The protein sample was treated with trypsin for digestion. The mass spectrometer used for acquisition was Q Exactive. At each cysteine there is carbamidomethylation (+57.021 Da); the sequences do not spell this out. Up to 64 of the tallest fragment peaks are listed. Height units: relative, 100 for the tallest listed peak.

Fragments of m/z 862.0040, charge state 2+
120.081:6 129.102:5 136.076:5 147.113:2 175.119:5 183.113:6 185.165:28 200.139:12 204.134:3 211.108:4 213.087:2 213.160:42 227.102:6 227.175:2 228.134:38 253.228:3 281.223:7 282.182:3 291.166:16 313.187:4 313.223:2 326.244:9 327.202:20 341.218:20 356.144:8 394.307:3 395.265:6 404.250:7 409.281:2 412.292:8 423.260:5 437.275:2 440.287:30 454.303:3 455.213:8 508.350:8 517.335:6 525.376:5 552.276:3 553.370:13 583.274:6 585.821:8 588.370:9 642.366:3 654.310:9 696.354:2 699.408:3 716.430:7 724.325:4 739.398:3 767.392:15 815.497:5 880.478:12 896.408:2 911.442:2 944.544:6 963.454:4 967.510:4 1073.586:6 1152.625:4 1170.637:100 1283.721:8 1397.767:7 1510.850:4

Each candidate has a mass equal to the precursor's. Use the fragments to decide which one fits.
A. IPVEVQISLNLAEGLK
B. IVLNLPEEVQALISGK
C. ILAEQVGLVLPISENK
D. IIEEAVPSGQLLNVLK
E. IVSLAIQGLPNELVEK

Answer B: IVLNLPEEVQALISGK. b and y ions that find a matching peak: 2 for A, 20 for B, 2 for C, 2 for D and 3 for E.

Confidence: 99%
Assignments:
y1 147.11
y2 204.13
y3 291.17
y4 404.25
y5 517.34
y6 588.37
y7 716.43
y8 815.50
y9 944.54
y10 1073.59
y11 1170.64
y11++ 585.82
y12 1283.72
y12++ 642.37
y13 1397.77
y14 1510.85
b2 213.16
b3 326.24
b4 440.29
b5 553.37
y1-H2O 129.10
y7-NH3 699.41
y11-H2O 1152.63
b4-NH3 423.26
a2 185.17
a4 412.29
a5 525.38
int(LN-CO) 200.14
int(PE) 227.10
int(LI) 227.18
int(LN) 228.13
int(QAL) 313.19
int(VLN) 327.20
int(LNL) 341.22
int(PEE) 356.14
int(PEEV) 455.21
int(PEEVQ) 583.27
int(PEEVQA) 654.31